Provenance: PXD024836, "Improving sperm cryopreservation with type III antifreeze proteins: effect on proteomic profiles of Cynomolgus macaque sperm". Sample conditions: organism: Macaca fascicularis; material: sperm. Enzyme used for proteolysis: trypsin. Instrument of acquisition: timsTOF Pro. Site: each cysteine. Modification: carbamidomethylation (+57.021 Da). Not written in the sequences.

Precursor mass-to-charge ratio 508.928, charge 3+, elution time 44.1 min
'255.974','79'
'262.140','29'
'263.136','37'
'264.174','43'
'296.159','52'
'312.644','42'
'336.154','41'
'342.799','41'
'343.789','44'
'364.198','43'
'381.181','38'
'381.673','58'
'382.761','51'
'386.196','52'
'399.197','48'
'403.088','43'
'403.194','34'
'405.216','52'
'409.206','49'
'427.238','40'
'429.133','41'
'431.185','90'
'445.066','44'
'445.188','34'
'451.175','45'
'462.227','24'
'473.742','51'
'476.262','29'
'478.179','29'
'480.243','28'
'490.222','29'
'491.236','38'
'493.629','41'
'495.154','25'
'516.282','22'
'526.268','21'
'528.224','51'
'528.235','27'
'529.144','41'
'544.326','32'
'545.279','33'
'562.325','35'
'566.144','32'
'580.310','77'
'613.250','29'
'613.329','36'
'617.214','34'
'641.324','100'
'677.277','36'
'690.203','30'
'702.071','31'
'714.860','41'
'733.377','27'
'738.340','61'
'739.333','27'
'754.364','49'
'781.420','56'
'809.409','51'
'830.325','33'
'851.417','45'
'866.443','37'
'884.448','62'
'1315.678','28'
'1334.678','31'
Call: PPADFIPAHVAFDK 0.99
Modified residues: none | Monoisotopic mass: 1523.7773 Da | Matched intensity: 22% | Observed mass: 1523.762 Da | Order not shown by the fragments: P1-D4, P7-A8, D13-K14
Fragment matches:
262.140	y2
409.206	y3
480.243	y4
884.448	y8
381.181	b4
528.235	b5
641.324	b6
809.409	b8
473.742	b9²⁺
462.227	y4-H2O
866.443	y8-H2O
613.329	a6
781.420	a8